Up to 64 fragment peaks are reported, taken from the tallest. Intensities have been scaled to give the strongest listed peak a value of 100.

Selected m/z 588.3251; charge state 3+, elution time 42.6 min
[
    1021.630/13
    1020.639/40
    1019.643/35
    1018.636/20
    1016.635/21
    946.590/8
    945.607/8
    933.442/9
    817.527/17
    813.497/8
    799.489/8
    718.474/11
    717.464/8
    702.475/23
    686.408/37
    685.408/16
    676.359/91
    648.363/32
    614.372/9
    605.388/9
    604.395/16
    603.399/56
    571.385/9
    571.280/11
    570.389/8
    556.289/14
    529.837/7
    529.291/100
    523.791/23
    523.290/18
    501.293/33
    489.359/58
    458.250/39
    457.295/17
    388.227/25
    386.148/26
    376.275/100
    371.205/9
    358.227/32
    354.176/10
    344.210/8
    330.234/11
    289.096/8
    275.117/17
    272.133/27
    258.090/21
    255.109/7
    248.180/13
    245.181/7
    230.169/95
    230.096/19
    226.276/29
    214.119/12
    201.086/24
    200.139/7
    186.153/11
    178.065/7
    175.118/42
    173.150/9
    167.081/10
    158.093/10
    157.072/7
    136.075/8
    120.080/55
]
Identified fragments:
m/z 376.28: y1
m/z 489.36: y2
m/z 245.18: y2++
m/z 603.40: y3
m/z 702.48: y4
m/z 344.21: b1
m/z 458.25: b2
m/z 529.29: b3
m/z 676.36: b4
m/z 933.44: b6
m/z 813.50: y5-NH3
m/z 501.29: a3
m/z 648.36: a4
m/z 386.15: internal PC(+57.02)Q
m/z 120.08: immonium F
m/z 230.17: cleaved tag
Peptide candidates: {"(+229.16)-NNAFPC(+57.02)QVNIK(+229.16)": "99%"}
Chemical formula: C72[13C]8H129N19[15N]2O21S
Monoisotopic mass: 1761.9602 Da
Precursor mass error: -3.8 ppm
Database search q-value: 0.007
Protein match: Anillin (ANLN, Q9NQW6)
Protein positions: 707-717
Organism: Homo sapiens

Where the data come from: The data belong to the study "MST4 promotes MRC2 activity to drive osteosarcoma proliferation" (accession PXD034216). Organism(s): Homo sapiens. Sample conditions: strain: SaOS-2; material: osteosarcoma cells; tmt mix: MST4 overexpression and empty vector control, three replicates each. Digest: trypsin. Spectra from Orbitrap Fusion, fragmentation method HCD.